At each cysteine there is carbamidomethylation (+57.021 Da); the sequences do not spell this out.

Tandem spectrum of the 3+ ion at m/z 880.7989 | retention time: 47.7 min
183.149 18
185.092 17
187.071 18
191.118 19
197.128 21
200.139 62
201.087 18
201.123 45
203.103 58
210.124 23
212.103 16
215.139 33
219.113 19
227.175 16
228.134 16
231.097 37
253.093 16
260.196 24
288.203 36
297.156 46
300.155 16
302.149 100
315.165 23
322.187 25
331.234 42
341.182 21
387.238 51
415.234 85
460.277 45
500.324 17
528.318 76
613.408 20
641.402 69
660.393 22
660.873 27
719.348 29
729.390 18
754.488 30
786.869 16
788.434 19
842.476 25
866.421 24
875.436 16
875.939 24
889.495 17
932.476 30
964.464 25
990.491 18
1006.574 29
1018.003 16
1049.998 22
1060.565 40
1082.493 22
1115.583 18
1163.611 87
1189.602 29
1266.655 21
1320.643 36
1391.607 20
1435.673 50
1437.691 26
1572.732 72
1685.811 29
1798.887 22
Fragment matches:
260.196 → y_2
331.234 → y_3
460.277 → y_4
660.393 → y_6
889.495 → y_8
1060.565 → y_10
1189.602 → y_11
1320.643 → y_12
1435.673 → y_13
1572.732 → y_14
786.869 → y_14(2+)
1685.811 → y_15
1798.887 → y_16
1163.611 → y_21(2+)
187.071 → b_2
315.165 → b_3
729.390 → b_7
842.476 → b_8
660.873 → b_12(2+)
322.187 → y_6-NH3(2+)
297.156 → b_3-H2O
300.155 → VEA internal
302.149 → PGF internal
415.234 → PGFI internal
528.318 → PGFII internal
641.402 → PGFIIL internal
Ranked matches:
1. DAKPGFIILLHDMEGNTQTVEAIK (confidence 99%)
PTMs: none
Calculated monoisotopic mass: 2639.3629 Da
Intensity explained: 52%
Backbone bonds with an ion: 15 of 23
Organism: Roseburia intestinalis
Neutral mass: 2639.375 Da
Order taken from the database: D1-A2, P4-I7, G15-N16, T17-Q18, T19-V20, I23-K24

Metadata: Sample species: Roseburia intestinalis L1-82. Sample conditions: strain: L1-82; genome: PRJNA30005; medium: YCFA with 0.5% acetylated galactoglucomannan; time: mid-exponential phase. Protein cleavage by trypsin. The fragmentation method was HCD, and the measurements were made on Q Exactive.